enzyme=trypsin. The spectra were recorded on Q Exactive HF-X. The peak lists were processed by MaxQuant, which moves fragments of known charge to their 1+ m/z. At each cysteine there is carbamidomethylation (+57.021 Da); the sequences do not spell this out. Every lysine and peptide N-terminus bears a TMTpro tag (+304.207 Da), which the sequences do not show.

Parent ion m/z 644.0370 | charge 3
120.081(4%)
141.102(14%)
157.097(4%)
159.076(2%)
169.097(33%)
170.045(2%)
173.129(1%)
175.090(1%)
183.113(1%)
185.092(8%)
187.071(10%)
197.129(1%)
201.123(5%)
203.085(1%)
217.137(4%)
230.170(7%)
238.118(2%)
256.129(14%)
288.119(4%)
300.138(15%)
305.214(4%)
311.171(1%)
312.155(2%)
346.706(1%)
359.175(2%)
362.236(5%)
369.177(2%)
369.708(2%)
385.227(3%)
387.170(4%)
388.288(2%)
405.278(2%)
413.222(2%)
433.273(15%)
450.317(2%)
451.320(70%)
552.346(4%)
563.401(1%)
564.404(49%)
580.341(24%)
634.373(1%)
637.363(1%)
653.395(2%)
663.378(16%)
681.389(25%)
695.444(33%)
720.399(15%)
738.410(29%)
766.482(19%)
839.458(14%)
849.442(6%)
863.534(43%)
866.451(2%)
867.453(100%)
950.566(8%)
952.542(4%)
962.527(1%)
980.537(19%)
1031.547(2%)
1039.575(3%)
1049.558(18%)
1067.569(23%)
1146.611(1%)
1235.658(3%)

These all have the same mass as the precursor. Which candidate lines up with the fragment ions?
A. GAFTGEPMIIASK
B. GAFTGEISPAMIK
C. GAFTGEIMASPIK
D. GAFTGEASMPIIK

Best fit: B

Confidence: firm, 99%
Peak identities: {"immonium F": 120.081, "PA-CO internal": 141.102, "SP-CO internal": 157.097, "TG internal": 159.076, "PA internal": 169.097, "IS-CO internal": 173.129, "AM-CO internal": 175.090, "IS-H2O internal": 183.113, "SP internal": 185.092, "GE internal": 187.071, "IS internal": 201.123, "AM internal": 203.085, "SPA-H2O internal": 238.118, "SPA internal": 256.129, "TGE internal": 288.119, "PAM internal": 300.138, "cleaved tag": 305.214, "b1+": 362.236, "SPAM internal": 387.170, "a2+": 405.278, "PAMI internal": 413.222, "b2+": 433.273, "y1+": 451.320, "a3+": 552.346, "y2+": 564.404, "b3+": 580.341, "a4+": 653.395, "b4-H2O+": 663.378, "b4+": 681.389, "y3+": 695.444, "b5-H2O+": 720.399, "b5+": 738.410, "y4+": 766.482, "a6+": 839.458, "b6-H2O+": 849.442, "y5+": 863.534, "b6+": 867.453, "y6+": 950.566, "a7+": 952.542, "b7-H2O+": 962.527, "b7+": 980.537, "a8+": 1039.575, "b8-H2O+": 1049.558, "b8+": 1067.569, "b9-H2O+": 1146.611, "b10+": 1235.658}